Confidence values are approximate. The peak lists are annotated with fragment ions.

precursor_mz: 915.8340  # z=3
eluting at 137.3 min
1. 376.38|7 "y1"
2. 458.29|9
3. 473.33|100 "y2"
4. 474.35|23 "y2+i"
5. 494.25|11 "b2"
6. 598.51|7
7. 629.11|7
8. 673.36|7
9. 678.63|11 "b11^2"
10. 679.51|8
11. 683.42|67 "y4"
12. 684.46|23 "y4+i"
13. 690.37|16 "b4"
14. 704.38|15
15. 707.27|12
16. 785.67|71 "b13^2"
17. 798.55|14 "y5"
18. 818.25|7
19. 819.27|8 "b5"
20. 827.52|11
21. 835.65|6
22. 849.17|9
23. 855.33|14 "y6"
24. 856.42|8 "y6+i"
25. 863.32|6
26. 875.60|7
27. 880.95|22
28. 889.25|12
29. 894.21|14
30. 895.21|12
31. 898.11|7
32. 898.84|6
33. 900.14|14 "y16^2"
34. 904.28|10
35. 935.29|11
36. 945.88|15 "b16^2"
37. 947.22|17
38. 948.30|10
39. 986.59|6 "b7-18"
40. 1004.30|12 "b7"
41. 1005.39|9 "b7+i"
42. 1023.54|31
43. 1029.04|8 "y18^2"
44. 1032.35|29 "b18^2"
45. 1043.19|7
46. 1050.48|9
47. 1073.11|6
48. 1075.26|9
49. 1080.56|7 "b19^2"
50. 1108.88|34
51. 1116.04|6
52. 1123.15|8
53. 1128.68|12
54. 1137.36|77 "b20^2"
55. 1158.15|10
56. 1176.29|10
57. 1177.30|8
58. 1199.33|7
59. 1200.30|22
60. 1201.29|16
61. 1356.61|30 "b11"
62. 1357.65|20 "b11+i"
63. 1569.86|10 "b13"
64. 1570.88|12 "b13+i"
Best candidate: [+229.1629]-YTPVQ[+0.9840]QGPVGVNVTYGGDPIPK[+229.1629]
Certainty: toss-up
Other possibilities: [+229.1629]-YTPVQQ[+0.9840]GPVGVNVTYGGDPIPK[+229.1629] (toss-up)
Species: Homo sapiens | Neutral mass: 2744.480 Da

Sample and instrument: The sample was taken from Homo sapiens. Sample details: run type: fraction series; material: hiPSC-derived pancreatic endocrine cells and adult pancreatic islets (mixed in TMT pool); extract: basic pH reversed-phase peptide fraction. Cleavage enzyme: trypsin. Instrument: Orbitrap Fusion; fragmentation: CID. Fragment tolerance: 0.5 m/z.